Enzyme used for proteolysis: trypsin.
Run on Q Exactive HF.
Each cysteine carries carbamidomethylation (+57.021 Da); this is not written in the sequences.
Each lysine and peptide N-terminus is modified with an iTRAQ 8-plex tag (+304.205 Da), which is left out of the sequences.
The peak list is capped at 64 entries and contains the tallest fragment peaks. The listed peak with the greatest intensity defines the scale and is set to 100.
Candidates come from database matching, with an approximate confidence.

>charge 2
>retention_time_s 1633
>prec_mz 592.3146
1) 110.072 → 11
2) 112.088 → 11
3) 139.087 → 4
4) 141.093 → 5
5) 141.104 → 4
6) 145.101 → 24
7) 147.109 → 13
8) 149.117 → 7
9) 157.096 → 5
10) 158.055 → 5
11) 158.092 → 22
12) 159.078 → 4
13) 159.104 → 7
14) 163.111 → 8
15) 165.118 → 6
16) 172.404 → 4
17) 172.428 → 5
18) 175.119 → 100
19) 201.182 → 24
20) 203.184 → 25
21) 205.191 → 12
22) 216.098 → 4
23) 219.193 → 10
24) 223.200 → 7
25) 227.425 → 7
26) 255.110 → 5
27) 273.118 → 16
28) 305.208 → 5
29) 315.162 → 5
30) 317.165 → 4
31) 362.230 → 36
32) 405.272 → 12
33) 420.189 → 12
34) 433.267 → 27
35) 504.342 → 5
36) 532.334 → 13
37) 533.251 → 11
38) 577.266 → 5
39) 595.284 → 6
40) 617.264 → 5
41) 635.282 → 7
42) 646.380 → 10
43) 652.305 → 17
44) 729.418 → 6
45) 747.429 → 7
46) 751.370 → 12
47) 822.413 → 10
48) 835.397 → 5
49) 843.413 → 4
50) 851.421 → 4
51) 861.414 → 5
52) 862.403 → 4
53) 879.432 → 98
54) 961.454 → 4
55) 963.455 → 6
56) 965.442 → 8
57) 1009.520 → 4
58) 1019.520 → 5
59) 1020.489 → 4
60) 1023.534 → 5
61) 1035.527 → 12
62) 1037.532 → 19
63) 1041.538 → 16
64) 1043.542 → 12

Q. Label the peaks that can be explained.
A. 112.088 (imm. R-NH3) | 157.096 (int(VG)) | 158.092 (y1-NH3) | 159.078 (int(GT)) | 175.119 (y1) | 216.098 (int(GGT)) | 273.118 (y2-NH3) | 362.230 (b1) | 405.272 (a2) | 420.189 (y3-NH3) | 433.267 (b2) | 504.342 (a3) | 532.334 (b3) | 577.266 (y5-H2O) | 595.284 (y5) | 635.282 (y6-NH3) | 646.380 (b5) | 652.305 (y6) | 729.418 (b6-H2O) | 747.429 (b6) | 751.370 (y7) | 822.413 (y8) | 1009.520 (b8)

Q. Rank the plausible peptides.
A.
1. GAVGGTFDR - probable, 90%

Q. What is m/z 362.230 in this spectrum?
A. m/z 362.230 corresponds to b1, i.e. the first residue (G), charge 1+.